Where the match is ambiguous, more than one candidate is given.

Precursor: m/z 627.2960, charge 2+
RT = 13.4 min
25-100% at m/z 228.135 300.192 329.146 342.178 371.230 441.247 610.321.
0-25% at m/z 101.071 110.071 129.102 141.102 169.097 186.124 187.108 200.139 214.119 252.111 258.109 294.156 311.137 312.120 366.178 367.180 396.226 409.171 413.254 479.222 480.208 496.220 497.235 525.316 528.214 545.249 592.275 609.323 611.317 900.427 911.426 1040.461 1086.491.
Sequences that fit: {"VNEGDGAFYGPK": 0.90}
PTMs: none
Error: +4.0 ppm
Bonds covered: 3 of 11
Neutral mass: 1252.577 Da
Residues the ladder does not order: V1-N2, G4-A7, F8-K12
Identified fragments: 611.317 [y5], 911.426 [y9], 1040.461 [y10], 214.119 [b2], 129.102 [y1-H2O], 186.124 [a2]

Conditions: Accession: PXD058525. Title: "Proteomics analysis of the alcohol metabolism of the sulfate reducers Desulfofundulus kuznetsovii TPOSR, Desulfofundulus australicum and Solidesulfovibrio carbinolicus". The sample: organism: Desulfofundulus kuznetsovii; strain: TPOSR; material: cells; genotype: wild type; treatment: electron donor: lactate (control); dose: 20 mM; time: mid-exponential phase; setting: 55 °C. The protease used was trypsin. Acquisition: HCD on Orbitrap Exploris 480.